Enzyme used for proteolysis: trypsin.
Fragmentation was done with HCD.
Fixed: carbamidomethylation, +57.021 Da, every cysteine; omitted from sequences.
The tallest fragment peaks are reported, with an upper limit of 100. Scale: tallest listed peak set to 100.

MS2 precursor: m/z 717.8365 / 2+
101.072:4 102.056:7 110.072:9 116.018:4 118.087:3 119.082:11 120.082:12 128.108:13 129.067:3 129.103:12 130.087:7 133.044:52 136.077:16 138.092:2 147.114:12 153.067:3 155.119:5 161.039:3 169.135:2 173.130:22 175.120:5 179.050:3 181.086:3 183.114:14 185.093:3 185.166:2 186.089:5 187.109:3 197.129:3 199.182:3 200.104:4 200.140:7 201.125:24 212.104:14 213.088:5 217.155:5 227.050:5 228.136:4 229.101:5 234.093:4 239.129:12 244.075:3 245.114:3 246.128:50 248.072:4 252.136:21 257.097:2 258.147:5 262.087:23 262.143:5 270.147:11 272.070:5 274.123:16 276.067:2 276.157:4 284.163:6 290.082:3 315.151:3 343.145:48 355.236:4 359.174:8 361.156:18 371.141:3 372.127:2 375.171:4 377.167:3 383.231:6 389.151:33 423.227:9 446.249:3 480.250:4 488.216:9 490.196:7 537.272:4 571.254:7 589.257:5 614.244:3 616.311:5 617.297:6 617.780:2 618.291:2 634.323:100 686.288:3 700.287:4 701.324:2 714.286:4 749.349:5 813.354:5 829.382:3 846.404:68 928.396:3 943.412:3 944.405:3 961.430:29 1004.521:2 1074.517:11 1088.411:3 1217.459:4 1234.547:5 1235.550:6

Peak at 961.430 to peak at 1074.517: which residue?
The gap equals 113.087 and corresponds to leucine or isoleucine (L/I), which has a residue mass of 113.084.

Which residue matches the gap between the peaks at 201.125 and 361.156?
gap=160.031; residue=cysteine (C) with carbamidomethylation; residue mass=160.031

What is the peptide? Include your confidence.
VTCIDPN[Deamidated]PNFEK [very strong, 99%]

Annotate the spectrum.
102.056 E immonium | 120.082 F immonium | 129.103 y1-H2O | 130.087 y1-NH3 | 133.044 C(cam) immonium | 147.114 y1 | 173.130 a2 | 183.114 b2-H2O | 185.093 int(DP-CO) | 201.125 b2 | 212.104 int(PN) | 213.088 int(DP) | 234.093 int(TC-CO) | 244.075 int(TC-H2O) | 246.128 int(CI-CO) | 258.147 y2-H2O | 262.087 int(TC) | 274.123 int(CI) | 276.157 y2 | 343.145 b3-H2O | 359.174 int(PNF) | 361.156 b3 | 375.171 int(TCI) | 389.151 int(CID) | 423.227 y3 | 488.216 int(PNFE) | 490.196 int(TCID) | 537.272 y4 | 571.254 b5-H2O | 616.311 y5-H2O | 617.297 y5-NH3 | 617.780 y10^2 | 634.323 y5 | 749.349 y6 | 829.382 y7-NH3 | 846.404 y7 | 943.412 y8-H2O | 944.405 y8-NH3 | 961.430 y8 | 1074.517 y9 | 1234.547 y10 | 1235.550 y10 iso1

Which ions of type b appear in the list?
b2 and b3.

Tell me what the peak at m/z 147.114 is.
m/z 147.114 represents y1, namely the last residue (K), charge 1+.